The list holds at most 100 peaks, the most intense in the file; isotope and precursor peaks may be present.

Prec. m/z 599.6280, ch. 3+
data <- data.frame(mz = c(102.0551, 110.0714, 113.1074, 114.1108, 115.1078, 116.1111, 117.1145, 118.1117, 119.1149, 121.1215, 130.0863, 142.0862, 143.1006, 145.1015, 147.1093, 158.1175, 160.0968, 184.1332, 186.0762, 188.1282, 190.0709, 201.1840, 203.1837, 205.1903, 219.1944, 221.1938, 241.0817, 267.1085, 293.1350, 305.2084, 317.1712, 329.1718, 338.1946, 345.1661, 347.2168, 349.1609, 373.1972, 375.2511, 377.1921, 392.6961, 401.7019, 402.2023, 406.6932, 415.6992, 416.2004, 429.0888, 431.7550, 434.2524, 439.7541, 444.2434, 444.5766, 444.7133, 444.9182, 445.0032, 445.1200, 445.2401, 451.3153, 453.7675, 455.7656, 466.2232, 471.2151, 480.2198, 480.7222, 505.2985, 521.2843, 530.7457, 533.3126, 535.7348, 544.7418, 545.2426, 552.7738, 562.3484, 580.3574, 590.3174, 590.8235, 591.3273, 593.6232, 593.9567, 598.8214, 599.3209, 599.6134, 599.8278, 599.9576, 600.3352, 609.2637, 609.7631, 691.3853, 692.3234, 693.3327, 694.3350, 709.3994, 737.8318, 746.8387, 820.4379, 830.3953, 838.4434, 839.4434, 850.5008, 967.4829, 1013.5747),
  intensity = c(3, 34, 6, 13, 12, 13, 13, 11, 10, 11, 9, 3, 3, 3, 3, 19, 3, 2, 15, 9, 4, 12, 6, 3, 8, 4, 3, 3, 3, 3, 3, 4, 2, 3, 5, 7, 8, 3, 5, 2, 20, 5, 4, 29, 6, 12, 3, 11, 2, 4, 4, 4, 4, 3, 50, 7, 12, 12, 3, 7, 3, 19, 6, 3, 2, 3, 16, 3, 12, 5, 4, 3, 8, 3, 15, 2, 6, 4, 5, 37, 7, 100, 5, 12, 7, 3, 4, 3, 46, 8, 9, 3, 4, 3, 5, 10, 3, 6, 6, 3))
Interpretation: (+304.21)-ESGDHEEEEK(+304.21) - 0.99
Chemical formula: C60[13C]14H117N19[15N]2O30
Calculated monoisotopic mass: 1795.8686 Da
Matched intensity: 41%
Bond coverage: 8 of 9
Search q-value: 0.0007
Observed mass: 1795.862 Da
Order taken from the database: G3-D4
Peak assignments: y1+ at 451.3153; y2+ at 580.3574; y3+ at 709.3994; y4+ at 838.4434; y5+ at 967.4829; y6++ at 552.7738; b1+ at 434.2524; b2+ at 521.2843; b4+ at 693.3327; b5+ at 830.3953; b5++ at 415.6992; b6++ at 480.2198; b7++ at 544.7418; b8++ at 609.2637; y2-H2O+ at 562.3484; y3-H2O+ at 691.3853; y4-H2O+ at 820.4379; b5-H2O++ at 406.6932; b6-H2O++ at 471.2151; b7-H2O++ at 535.7348; p-H2O+++ at 593.6232; imm. E at 102.0551; imm. H at 110.0714; cleaved tag at 305.2084; tag reporter at 113.1074; tag reporter at 114.1108; tag reporter at 115.1078; tag reporter at 116.1111; tag reporter at 117.1145; tag reporter at 118.1117; tag reporter at 119.1149; tag reporter at 121.1215; b5++ M+1 at 416.2004; b6++ M+1 at 480.7222; b7++ M+1 at 545.2426; p-H2O+++ M+1 at 593.9567; b8++ M+1 at 609.7631; b4+ M+1 at 694.3350; y4+ M+1 at 839.4434

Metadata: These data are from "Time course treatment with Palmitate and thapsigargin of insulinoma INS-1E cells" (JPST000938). The biological source of the sample is Rattus rattus. Sample conditions: material: INS-1E insulinoma cells; strain: INS-1E. Digestion of the proteins employed trypsin. Instrument and fragmentation method: LTQ Orbitrap Velos, HCD.